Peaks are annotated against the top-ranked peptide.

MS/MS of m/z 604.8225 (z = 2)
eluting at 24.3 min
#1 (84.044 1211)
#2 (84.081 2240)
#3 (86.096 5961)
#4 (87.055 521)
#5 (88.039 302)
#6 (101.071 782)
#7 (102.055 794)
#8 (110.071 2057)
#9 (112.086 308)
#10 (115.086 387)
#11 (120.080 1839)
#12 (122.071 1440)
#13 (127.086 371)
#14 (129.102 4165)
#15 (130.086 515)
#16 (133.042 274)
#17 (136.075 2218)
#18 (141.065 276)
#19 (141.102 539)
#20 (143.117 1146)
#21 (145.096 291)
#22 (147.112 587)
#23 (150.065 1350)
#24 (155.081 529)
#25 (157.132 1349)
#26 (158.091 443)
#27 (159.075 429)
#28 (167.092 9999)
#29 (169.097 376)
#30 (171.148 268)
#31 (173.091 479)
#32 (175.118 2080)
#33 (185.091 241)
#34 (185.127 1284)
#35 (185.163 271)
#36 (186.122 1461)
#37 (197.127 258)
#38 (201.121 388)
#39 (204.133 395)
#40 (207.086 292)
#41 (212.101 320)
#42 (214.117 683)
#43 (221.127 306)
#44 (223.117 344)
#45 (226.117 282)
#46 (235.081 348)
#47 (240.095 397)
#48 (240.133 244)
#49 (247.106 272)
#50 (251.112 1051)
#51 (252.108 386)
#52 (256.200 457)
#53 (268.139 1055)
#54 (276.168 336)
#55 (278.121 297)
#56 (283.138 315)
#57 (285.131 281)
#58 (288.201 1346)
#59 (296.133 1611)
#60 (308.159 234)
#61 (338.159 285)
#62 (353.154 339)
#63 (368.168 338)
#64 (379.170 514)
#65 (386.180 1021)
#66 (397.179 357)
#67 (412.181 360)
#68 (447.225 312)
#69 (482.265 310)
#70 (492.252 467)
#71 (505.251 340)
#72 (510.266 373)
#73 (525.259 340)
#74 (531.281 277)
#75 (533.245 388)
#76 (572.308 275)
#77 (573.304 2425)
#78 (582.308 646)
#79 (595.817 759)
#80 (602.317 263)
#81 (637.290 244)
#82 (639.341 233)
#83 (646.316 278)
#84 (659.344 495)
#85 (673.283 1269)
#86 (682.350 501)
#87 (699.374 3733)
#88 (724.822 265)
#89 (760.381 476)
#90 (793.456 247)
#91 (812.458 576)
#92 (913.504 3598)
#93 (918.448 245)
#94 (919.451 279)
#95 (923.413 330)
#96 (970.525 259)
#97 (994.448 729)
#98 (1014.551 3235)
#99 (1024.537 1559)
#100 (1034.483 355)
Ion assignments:
m/z 84.044: Imm-E-H2O
m/z 86.096: Imm-L/I
m/z 101.071: Imm-Q
m/z 102.055: Imm-E
m/z 110.071: Imm-H
m/z 112.086: Imm-R-NH3
m/z 127.086: int PG-CO
m/z 155.081: int PG
m/z 158.091: y1-NH3
m/z 167.092: a1
m/z 175.118: y1
m/z 268.139: a2
m/z 278.121: b2-H2O
m/z 283.138: int PGQ
m/z 288.201: y2
m/z 296.133: b2
m/z 379.170: b3-H2O
m/z 397.179: b3
m/z 412.181: int PGQE
m/z 492.252: b4-H2O
m/z 510.266: b4
m/z 525.259: int PGQEL
m/z 595.817: precursor-H2O^2
m/z 602.317: y5
m/z 682.350: y6-NH3
m/z 699.374: y6
m/z 812.458: y7
m/z 913.504: y8
m/z 1014.551: y9
Assignment: H(+57.02)TTLPGQELR
ID confidence: 0.60
Other candidates: (+57.02)-HTTLPGQELR (0.25)
Same sequence; the site is what is uncertain.
Protein match: Ornithine cyclodeaminase (PTTT1_LOCUS48547, A0A8J9X9H9) | Organism: Phaeodactylum tricornutum | Measured neutral mass: 1207.630 Da

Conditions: Organism of origin: Phaeodactylum tricornutum. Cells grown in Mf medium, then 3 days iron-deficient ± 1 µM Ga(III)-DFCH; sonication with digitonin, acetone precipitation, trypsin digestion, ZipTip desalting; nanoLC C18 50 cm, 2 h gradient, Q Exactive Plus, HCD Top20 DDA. Experimental condition: material: cells. Enzymatic digestion was performed using trypsin. The experiment used Q Exactive Plus as its mass spectrometer.